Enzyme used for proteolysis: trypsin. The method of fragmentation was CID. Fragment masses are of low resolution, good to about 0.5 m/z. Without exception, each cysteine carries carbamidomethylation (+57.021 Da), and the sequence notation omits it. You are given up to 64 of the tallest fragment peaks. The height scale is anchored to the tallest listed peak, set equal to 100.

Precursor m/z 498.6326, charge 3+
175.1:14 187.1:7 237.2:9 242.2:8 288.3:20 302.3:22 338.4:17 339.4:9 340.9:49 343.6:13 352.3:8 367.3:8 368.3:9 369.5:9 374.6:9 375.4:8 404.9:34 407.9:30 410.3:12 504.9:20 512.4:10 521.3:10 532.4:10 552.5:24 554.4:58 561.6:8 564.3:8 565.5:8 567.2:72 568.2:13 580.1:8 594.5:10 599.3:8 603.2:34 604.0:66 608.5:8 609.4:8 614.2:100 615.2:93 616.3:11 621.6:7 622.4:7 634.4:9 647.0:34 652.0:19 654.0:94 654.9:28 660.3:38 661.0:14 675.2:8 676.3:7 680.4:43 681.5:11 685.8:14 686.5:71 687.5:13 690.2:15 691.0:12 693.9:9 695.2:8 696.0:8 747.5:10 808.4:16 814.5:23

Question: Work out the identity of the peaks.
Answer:
ion	m/z
y1	175.1
a2	242.2
y2	288.3
b6++	340.9
y6++	343.6
b3	367.3
b7++	404.9
y7++	407.9
b9++	504.9
b10++	554.4
y10++	564.3
b5	567.2
b5 M+1	568.2
b11++	604.0
b12++	660.3
b6	680.4
b6 M+1	681.5
y6	686.5
y6 M+1	687.5
b7	808.4
y7	814.5

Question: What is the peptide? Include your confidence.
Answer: RLPEALQAEVVLR
Confidence: 99%